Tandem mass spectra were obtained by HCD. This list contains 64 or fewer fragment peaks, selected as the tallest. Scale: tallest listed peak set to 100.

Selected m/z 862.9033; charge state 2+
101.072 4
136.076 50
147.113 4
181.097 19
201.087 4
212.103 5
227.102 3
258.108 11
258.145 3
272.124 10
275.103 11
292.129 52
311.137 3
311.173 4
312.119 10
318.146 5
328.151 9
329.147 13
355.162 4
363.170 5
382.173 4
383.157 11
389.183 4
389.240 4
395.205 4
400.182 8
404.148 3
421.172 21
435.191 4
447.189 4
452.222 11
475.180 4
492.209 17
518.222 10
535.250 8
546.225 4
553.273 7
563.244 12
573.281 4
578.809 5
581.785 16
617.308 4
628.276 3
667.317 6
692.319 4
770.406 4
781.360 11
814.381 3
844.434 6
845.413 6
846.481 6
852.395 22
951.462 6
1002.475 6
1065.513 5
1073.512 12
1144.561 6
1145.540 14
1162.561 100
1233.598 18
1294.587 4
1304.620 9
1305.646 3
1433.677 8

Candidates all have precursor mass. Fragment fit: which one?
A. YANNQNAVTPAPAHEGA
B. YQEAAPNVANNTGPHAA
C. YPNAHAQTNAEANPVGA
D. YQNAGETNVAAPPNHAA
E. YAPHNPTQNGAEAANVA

Option B: YQEAAPNVANNTGPHAA.

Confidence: 99%
Ions assigned: imm Q = 101.072, imm Y = 136.076, internal EA = 201.087, internal PN = 212.103, internal QE = 258.108, internal EAA = 272.124, b(2)-NH3 = 275.103, b(2) = 292.129, internal QEA-H2O = 311.137, internal PNV = 311.173, internal QEA = 329.147, y(4) = 395.205, internal QEAA = 400.182, b(3)-NH3 = 404.148, b(3) = 421.172, y(5) = 452.222, b(4)-NH3 = 475.180, b(4) = 492.209, a(5) = 535.250, b(5)-NH3 = 546.225, y(6) = 553.273, b(5) = 563.244, y(12)++ = 581.785, y(13)++ = 617.308, y(7) = 667.317, y(8) = 781.360, y(9) = 852.395, y(10) = 951.462, y(11) = 1065.513, y(12)-H2O = 1144.561, y(12)-NH3 = 1145.540, y(12) = 1162.561, y(13) = 1233.598, y(15) = 1433.677